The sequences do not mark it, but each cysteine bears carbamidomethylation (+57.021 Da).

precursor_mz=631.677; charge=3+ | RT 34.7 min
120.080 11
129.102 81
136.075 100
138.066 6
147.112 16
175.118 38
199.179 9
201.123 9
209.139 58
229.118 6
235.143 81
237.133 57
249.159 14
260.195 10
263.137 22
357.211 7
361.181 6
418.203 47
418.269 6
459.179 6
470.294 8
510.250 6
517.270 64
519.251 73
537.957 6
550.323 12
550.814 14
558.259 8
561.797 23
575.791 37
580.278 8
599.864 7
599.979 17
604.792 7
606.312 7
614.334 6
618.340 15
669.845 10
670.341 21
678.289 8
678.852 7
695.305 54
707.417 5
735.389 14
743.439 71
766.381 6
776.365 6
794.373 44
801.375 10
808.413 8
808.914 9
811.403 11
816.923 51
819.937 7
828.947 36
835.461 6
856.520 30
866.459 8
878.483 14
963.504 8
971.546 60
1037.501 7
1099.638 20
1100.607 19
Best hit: HVTNQDVKDIIIVGADR, 99%
Modified residues: none
Chemical formula: C81H137N25O27
Calculated mass: 1892.0116 Da
Explained intensity: 56%
Cleavages seen: 12 of 16
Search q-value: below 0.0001
Protein's organism: Caenorhabditis elegans
Observed mass: 1892.009 Da
Order not fixed by the main ion series: T3-Q5, A15-D16
Annotation: [(175.118, "y1"), (361.181, "y3"), (418.203, "y4"), (517.270, "y5"), (743.439, "y7"), (856.520, "y8"), (971.546, "y9"), (1099.638, "y10"), (550.323, "y10++"), (599.864, "y11++"), (828.947, "y15++"), (878.483, "y16++"), (237.133, "b2"), (580.278, "b5"), (695.305, "b6"), (794.373, "b7"), (1037.501, "b9"), (519.251, "b9++"), (575.791, "b10++"), (819.937, "y15-H2O++"), (678.289, "b6-NH3"), (776.365, "b7-H2O"), (510.250, "b9-H2O++"), (209.139, "a2"), (766.381, "a7"), (201.123, "internal VT"), (229.118, "internal DI"), (357.211, "internal KDI"), (459.179, "internal TNQD"), (470.294, "internal KDII")]

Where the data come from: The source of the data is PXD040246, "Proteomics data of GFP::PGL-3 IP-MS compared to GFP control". Origin (species): Caenorhabditis elegans. Conditions of this sample: material: embryos; treatment: heat stress (26 °C); extract: GFP-Trap immunoprecipitation. The protein sample was treated with trypsin for digestion. Tandem mass spectra were obtained on Orbitrap Exploris 480 by means of HCD fragmentation.